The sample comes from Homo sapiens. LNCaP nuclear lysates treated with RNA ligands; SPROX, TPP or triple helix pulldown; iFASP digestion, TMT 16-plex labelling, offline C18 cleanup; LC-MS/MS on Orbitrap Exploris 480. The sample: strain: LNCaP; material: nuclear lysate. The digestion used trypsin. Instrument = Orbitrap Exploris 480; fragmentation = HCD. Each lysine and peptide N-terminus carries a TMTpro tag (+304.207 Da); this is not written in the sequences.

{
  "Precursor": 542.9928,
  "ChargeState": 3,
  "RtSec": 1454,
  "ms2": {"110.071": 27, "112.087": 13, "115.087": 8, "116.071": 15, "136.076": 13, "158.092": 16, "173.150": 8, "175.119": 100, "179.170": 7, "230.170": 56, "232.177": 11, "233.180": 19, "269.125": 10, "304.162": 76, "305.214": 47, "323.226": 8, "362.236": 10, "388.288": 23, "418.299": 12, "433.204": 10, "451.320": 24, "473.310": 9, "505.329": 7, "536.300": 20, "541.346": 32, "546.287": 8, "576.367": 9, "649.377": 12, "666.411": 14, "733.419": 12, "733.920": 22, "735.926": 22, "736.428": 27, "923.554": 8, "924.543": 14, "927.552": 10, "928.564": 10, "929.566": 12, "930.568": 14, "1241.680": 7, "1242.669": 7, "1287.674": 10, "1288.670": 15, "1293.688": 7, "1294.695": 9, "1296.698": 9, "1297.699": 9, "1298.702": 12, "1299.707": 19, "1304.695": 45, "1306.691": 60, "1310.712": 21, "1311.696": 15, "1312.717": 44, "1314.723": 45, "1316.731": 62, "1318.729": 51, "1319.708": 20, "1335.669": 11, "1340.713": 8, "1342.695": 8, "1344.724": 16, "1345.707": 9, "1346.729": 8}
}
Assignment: GSSLKIEER
Confidence: 99%
Other contenders: none
Mods: only the fixed ones
Chemical formula: C58[13C]14H125N15[15N]4O22
Intensity explained: 26%
Backbone bonds with an ion: 7 of 8
Protein match: Caldesmon (CALD1, Q05682)
Measured neutral mass: 1625.957 Da
Residues whose order the peaks leave open: none
Identified fragments: 112.087 -> R-NH3 immonium | 158.092 -> y1-NH3+ | 175.119 -> y1+ | 304.162 -> y2+ | 305.214 -> whole tag | 362.236 -> b1+ | 433.204 -> y3+ | 536.300 -> b3+ | 541.346 -> b5++ | 546.287 -> y4+ | 649.377 -> b4+